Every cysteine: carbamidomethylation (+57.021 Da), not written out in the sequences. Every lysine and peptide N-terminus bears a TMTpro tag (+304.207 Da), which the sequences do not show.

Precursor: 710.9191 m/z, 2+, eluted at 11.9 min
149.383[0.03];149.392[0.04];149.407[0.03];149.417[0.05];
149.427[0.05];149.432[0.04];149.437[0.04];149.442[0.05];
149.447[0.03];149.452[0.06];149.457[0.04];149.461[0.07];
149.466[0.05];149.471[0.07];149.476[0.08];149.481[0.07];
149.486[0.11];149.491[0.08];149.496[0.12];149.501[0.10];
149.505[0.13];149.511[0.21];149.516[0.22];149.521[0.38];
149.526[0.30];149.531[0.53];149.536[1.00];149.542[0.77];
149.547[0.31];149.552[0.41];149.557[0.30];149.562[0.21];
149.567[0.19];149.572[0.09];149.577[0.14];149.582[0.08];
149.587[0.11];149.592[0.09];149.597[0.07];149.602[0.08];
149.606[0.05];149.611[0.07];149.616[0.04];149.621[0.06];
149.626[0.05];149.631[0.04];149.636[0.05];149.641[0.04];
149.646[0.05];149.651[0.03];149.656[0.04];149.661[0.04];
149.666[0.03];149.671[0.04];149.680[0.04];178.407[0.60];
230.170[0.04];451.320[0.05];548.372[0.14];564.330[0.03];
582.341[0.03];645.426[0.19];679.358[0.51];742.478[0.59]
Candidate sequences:
- TSADPPPK - very strong
PTMs: only the fixed ones | Elemental formula: C51[13C]14H107N11[15N]4O19 | Theoretical neutral mass: 1419.8219 Da | Intensity explained: 16% | Backbone bonds with an ion: 5 of 7 | Source protein: Zinc finger protein 512B (ZNF512B, Q96KM6) | Species: Homo sapiens | Measured neutral mass: 1419.824 Da
Fragment assignments: 451.320 -> y(1); 548.372 -> y(2); 564.330 -> b(3); 645.426 -> y(3); 679.358 -> b(4); 742.478 -> y(4)

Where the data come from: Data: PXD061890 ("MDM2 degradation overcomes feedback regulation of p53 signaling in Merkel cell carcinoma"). Taxon: Homo sapiens. Protein digestion was performed with trypsin. Instrument used: Orbitrap Fusion Lumos. Fragmentation used: HCD.